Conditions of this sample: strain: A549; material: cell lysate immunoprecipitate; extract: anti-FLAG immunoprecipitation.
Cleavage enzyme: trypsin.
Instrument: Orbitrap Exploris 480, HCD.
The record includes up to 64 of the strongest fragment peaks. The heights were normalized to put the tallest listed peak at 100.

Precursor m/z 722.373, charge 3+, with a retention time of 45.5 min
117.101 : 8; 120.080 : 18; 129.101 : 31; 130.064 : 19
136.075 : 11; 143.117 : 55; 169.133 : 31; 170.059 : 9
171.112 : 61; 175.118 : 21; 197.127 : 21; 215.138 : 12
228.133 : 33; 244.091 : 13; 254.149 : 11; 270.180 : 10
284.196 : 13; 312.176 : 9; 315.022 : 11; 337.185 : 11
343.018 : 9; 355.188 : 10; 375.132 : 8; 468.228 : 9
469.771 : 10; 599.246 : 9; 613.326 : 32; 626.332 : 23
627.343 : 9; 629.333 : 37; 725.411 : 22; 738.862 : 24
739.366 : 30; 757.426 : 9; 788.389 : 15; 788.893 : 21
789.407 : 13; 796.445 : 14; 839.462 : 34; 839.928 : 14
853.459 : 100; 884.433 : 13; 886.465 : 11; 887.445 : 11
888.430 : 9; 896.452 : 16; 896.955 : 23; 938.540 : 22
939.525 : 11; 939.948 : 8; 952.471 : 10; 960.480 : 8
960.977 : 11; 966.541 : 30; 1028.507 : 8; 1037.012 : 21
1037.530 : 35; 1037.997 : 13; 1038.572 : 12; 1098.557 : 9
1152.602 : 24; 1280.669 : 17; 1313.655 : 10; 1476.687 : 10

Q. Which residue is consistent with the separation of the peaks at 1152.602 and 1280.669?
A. The residue matching the gap of 128.067 is glutamine (Q), residue mass 128.059.

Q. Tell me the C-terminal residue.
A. Residue: arginine (R).

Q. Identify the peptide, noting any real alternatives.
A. {"AVVQMENLQDAIGAVNSLHR": "99%"}

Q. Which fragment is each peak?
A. 143.12 -> a2 | 171.11 -> b2 | 175.12 -> y1 | 228.13 -> GAV internal | 270.18 -> b3 | 312.18 -> y2 | 375.13 -> MEN internal | 626.33 -> y5 | 725.41 -> y6 | 796.45 -> y7 | 853.46 -> y8 | 884.43 -> y16++ | 939.95 -> y17-NH3++ | 966.54 -> y9 | 1152.60 -> y11 | 1280.67 -> y12

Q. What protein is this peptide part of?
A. Meiosis regulator and mRNA stability factor 1 (MARF1, Q9Y4F3), residues 836 to 855.

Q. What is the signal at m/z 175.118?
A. Peak at m/z 175.118, assigned y1: the last residue (R), charge 1+.

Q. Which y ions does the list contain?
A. y1, y2, y5, y6, y7, y8, y9, y11, y12 and y16.

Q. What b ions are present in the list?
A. b2 and b3.